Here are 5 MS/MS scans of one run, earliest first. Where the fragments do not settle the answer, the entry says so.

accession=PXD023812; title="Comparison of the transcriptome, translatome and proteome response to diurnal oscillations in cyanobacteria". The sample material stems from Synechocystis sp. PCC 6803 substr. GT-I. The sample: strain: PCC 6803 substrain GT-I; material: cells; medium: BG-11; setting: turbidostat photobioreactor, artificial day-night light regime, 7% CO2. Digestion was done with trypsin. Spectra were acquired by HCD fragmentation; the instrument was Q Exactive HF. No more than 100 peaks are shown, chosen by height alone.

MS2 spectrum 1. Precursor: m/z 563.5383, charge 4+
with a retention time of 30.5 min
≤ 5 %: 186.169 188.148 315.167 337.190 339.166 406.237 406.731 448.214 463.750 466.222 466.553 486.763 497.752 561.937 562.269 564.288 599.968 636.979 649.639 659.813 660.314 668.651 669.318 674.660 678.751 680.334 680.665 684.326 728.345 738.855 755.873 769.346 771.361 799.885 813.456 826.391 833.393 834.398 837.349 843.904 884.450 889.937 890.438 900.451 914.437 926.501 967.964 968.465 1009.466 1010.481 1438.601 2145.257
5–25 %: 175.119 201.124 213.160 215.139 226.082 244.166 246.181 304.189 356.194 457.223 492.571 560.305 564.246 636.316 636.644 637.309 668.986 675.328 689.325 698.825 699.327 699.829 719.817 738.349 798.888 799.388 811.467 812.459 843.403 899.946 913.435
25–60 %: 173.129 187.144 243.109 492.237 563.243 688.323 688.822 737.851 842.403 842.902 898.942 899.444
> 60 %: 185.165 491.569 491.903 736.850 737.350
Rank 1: LVNQLSSLPDRN[Deamidated]THN[Deamidated]GQEVK, fairly confident
Species: Synechocystis sp.
Neutral mass: 2250.124 Da
Annotated peaks: 185.165 (a2), 898.942 (y16++), 842.403 (y15++), 842.902 (y15++ 13C), 899.444 (y16++ 13C), 560.305 (y5), 699.327 (y12++ 13C), 698.825 (y12++), 899.946 (y16++ 13C2), 213.160 (b2), 843.403 (y15++ 13C2), 675.328 (y6), 798.888 (y14++), 799.388 (y14++ 13C), 356.194 (internal NQL), 457.223 (y8++), 246.181 (y2), 699.829 (y12++ 13C2), 913.435 (y8), 561.937 (y15+++), 680.334 (y18+++), 680.665 (y18+++ 13C), 466.553 (y12+++ 13C), 900.451 (y16++ 13C3), 843.904 (y15++ 13C3), 799.885 (y14++ 13C2), 890.438 (y16-NH3++), 186.169 (a2 13C), 562.269 (y15+++ 13C), 833.393 (y15-H2O++), 889.937 (y16-H2O++), 466.222 (y12+++), 914.437 (y8 13C), 448.214 (y8-H2O++)

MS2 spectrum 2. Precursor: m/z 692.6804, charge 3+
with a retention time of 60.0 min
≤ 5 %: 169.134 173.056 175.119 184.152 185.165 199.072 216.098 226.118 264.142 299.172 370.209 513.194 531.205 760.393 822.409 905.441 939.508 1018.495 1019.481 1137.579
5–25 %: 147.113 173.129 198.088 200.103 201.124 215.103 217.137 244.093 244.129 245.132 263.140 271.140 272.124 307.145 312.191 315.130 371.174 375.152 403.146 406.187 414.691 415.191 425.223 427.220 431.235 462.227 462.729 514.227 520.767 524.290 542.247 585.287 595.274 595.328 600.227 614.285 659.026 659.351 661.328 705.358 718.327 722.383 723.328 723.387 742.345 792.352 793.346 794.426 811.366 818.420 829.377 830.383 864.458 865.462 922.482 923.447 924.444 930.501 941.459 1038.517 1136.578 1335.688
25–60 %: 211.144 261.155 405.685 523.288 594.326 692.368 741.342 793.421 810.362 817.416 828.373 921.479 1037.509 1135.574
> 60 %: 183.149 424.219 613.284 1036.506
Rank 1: IMEMAAAIADQLGVTEQQR with an M+1 precursor, leaning
Neutral mass: 2075.019 Da (M+1 peak)
Annotated peaks: 817.416 (y7), 661.328 (y5), 818.420 (y7 13C), 718.327 (b7), 217.137 (a2), 930.501 (y8), 431.235 (y3), 760.393 (y6), 175.119 (y1)

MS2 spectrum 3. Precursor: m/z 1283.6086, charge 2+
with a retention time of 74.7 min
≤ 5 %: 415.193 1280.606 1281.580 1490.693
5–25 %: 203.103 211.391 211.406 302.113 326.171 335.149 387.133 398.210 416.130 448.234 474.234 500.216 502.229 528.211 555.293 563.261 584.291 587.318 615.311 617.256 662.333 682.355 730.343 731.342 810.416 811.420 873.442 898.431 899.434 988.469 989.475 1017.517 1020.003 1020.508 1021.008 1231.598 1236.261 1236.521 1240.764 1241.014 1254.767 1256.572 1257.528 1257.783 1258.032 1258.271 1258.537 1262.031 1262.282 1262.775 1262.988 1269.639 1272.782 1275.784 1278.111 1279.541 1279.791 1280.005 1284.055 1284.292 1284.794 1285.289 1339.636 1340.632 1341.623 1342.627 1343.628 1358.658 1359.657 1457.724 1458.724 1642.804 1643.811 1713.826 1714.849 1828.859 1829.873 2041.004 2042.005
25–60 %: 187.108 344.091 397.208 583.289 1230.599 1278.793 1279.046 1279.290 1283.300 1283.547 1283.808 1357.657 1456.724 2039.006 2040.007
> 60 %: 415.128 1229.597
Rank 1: C[Pyro-carbamidomethyl]EAAIPLDAWVQPDQQVVDLC[Carbamidomethyl]R, leaning
Neutral mass: 2565.203 Da
Annotated peaks: 1229.597 (y10), 415.128 (b4), 344.091 (b3), 2040.007 (y17 13C), 2039.006 (y17), 1230.599 (y10 13C), 1357.657 (y11), 397.208 (internal PLDA), 1456.724 (y12), 583.289 (internal PLDAW), 1358.658 (y11 13C), 326.171 (internal PLD), 1642.804 (y13), 1340.632 (y11-NH3), 2041.004 (y17 13C2), 563.261 (y4), 1231.598 (y10 13C2), 1457.724 (y12 13C), 682.355 (internal PLDAWV), 528.211 (b5), 448.234 (y3), 1643.811 (y13 13C), 1017.517 (y8), 1020.508 (y17++ 13C), 1828.859 (y15), 416.130 (b4 13C), 1829.873 (y15 13C), 662.333 (y5), 1359.657 (y11 13C2), 1713.826 (y14), 335.149 (y2), 387.133 (a4), 1339.636 (y11-H2O), 584.291 (internal PLDAW 13C), 1020.003 (y17++), 2042.005 (y17 13C3), 1458.724 (y12 13C2), 398.210 (internal PLDA 13C), 1021.008 (y17++ 13C2), 500.216 (a5)

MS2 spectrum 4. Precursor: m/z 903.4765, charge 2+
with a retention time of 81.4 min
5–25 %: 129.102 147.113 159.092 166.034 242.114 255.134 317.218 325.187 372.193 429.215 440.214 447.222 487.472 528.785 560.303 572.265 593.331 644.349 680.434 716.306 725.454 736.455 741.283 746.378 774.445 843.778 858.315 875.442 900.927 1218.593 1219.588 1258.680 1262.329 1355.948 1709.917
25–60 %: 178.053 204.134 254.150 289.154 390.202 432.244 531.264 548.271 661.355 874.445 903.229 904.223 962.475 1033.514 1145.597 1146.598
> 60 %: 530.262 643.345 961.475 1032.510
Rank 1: [Formyl]-FITGTLLASGAWQDLGK, fairly confident
Species: Synechocystis sp.
Neutral mass: 1804.938 Da
Annotated peaks: 530.262 (b5-H2O), 643.345 (b6-H2O), 1032.510 (y10), 961.475 (y9), 1145.597 (y11), 874.445 (y8), 1146.598 (y11 13C), 548.271 (b5), 289.154 (b2), 1033.514 (y10 13C), 390.202 (b3), 204.134 (y2), 962.475 (y9 13C), 432.244 (y4), 531.264 (b5-H2O 13C), 661.355 (b6), 875.442 (y8 13C), 774.445 (b7), 429.215 (b4-H2O), 644.349 (b6-H2O 13C), 560.303 (y5), 746.378 (y6), 447.222 (b4), 372.193 (b3-H2O), 317.218 (y3), 129.102 (y1-H2O), 159.092 (W immonium), 1258.680 (y12), 147.113 (y1)

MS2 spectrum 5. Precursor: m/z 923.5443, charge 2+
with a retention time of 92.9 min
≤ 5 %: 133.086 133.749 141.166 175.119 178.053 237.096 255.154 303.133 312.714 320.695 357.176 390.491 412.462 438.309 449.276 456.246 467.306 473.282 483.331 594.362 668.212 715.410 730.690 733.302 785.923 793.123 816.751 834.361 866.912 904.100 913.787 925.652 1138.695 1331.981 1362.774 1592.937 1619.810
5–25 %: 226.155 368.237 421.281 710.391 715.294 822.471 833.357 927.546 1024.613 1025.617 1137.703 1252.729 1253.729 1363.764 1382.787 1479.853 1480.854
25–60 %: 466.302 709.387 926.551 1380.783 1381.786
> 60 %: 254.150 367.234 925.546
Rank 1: [Delta:H(2)C(2)]-INLVQDLVPILEQVAR, fairly confident
Species: Synechocystis sp.
Neutral mass: 1845.074 Da
Annotated peaks: 925.546 (y8), 367.234 (b3), 254.150 (b2), 1380.783 (y12), 926.551 (y8 13C), 709.387 (b6), 466.302 (b4), 1381.786 (y12 13C), 1024.613 (y9), 1252.729 (y11), 1479.853 (y13), 1253.729 (y11 13C), 1137.703 (y10), 1025.617 (y9 13C), 1480.854 (y13 13C), 368.237 (b3 13C), 1382.787 (y12 13C2), 1363.764 (y12-NH3), 710.391 (b6 13C), 226.155 (a2), 927.546 (y8 13C2), 822.471 (b7), 175.119 (y1), 255.154 (b2 13C), 357.176 (internal QDL), 1362.774 (y12-H2O), 467.306 (b4 13C), 449.276 (b4-NH3), 456.246 (internal LVQD), 715.410 (y6), 594.362 (b5), 438.309 (a4), 473.282 (y4), 1592.937 (y14)